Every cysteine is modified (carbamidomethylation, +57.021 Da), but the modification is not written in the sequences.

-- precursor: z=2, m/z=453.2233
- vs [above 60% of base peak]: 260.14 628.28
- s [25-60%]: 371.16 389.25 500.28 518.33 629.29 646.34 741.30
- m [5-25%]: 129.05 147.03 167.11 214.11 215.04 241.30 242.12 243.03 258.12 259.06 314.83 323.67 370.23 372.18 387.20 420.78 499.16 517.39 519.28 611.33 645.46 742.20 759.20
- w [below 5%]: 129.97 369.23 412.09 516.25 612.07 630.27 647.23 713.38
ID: QMQEELK
Probability: 99%
Elemental formula: C37H64N10O14S
Calculated mass: 904.4324 Da
Error: -0.4 ppm
Matched intensity: 81%
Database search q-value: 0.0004
Observed mass: 904.432 Da
Order not shown by the fragments: Q1-M2, E5-L6
Annotation: 129.05: y1-H2O, 147.03: y1, 242.12: b2-H2O or y2-H2O, 260.14: b2 or y2, 314.83: y5-H2O 2+, 323.67: y5 2+, 370.23: b3-H2O, 371.16: b3-NH3, 389.25: y3, 499.16: b4-H2O, 500.28: b4-NH3 or y4-H2O, 517.39: b4, 518.33: y4, 519.28: y4 isotope, 628.28: b5-H2O, 629.29: b5-H2O isotope, 646.34: y5, 647.23: y5 isotope, 741.30: b6-H2O, 742.20: b6-H2O isotope

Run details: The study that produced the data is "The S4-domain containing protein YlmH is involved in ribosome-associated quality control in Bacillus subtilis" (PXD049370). Material from Bacillus subtilis subsp. subtilis str. 168 was analysed. Recorded for this sample: strain: 168; material: cells; medium: LB; extract: anti-FLAG affinity pull-down, in-gel tryptic digest. Digestion enzyme: trypsin. Which instrument? Q Exactive Plus. Fragments were measured at unit resolution, so match them within 0.5 m/z.